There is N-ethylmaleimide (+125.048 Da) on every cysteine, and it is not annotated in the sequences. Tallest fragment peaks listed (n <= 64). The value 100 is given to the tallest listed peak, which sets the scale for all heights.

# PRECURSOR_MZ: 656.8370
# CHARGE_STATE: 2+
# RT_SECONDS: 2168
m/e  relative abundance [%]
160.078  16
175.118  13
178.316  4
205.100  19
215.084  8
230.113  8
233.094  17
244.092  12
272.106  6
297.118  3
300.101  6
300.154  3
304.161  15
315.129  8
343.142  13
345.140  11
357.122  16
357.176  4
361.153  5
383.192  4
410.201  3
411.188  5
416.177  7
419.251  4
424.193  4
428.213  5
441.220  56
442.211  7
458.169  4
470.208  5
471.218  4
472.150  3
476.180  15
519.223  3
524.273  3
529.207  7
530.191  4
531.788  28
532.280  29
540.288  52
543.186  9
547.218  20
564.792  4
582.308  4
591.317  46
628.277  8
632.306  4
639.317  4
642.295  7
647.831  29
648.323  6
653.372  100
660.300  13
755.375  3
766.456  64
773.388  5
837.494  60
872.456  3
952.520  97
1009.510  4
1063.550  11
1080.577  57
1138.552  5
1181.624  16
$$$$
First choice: MTQDAILVHER - 0.99
Modifications: none
Share of listed intensity explained: 89%
Bond coverage: 10 of 10
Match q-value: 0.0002
Measured neutral mass: 1311.659 Da
Residues whose order the peaks leave open: none
Peak identities: {"175.118": "y1", "205.100": "a2", "215.084": "b2-H2O", "230.113": "internal TQ", "233.094": "b2", "244.092": "internal QD", "300.154": "internal DAI", "304.161": "y2", "315.129": "internal QDA", "343.142": "b3-H2O", "345.140": "internal TQD", "361.153": "b3", "416.177": "internal TQDA", "419.251": "y7 2+", "424.193": "y3-NH3", "428.213": "internal QDAI", "441.220": "y3", "458.169": "b4-H2O", "476.180": "b4", "519.223": "a5", "529.207": "b5-H2O", "530.191": "b5-NH3", "531.788": "y9-H2O 2+", "532.280": "y9-NH3 2+", "540.288": "y4", "547.218": "b5", "582.308": "y10-H2O 2+", "591.317": "y10 2+", "632.306": "a6", "642.295": "b6-H2O", "647.831": "prec-H2O 2+", "648.323": "prec-NH3 2+", "653.372": "y5", "660.300": "b6", "755.375": "b7-H2O", "766.456": "y6", "773.388": "b7", "837.494": "y7", "872.456": "b8", "952.520": "y8", "1009.510": "b9", "1063.550": "y9-NH3", "1080.577": "y9", "1138.552": "b10", "1181.624": "y10"}

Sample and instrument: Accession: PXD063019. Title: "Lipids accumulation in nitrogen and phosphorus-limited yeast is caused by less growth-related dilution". Species in the dataset: Yarrowia lipolytica and Rhodotorula toruloides. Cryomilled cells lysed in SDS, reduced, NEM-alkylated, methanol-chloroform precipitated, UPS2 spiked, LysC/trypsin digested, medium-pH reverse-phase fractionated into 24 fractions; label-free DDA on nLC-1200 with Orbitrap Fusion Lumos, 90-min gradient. Experimental condition: strain: IFO0880; material: cells; method: label-free data-dependent acquisition, Orbitrap Fusion Lumos. Protease for the digest: trypsin. For these spectra the fragmentation method was HCD.